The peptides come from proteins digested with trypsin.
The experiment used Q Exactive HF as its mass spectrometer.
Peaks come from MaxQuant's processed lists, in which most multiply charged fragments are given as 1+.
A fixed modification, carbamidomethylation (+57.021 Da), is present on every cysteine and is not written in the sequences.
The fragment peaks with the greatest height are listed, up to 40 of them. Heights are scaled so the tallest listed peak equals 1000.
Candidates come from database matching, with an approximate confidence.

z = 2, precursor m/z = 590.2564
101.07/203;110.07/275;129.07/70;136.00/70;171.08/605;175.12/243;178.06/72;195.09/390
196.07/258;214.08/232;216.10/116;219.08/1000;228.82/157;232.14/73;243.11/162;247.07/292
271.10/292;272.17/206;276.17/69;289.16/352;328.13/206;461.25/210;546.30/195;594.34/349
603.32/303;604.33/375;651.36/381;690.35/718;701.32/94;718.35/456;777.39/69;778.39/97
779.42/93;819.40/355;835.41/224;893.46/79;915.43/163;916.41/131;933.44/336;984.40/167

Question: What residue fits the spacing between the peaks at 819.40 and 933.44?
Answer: The spacing of 114.04 matches asparagine (N), whose residue mass is 114.04.

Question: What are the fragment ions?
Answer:
y1+: 175.12
y2+: 276.17
y4+: 461.25
y6+: 718.35
y7+: 819.40
y8+: 933.44
b2+: 247.07
y6-NH3+: 701.32
y8-H2O+: 915.43
y8-NH3+: 916.41
a2+: 219.08
Q immonium: 101.07

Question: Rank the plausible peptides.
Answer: {"DMNTQENATR": "99%"}

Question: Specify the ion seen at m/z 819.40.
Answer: The peak at m/z 819.40 is the ion y7+, which here means the last 7 residues (TQENATR), charge 1+.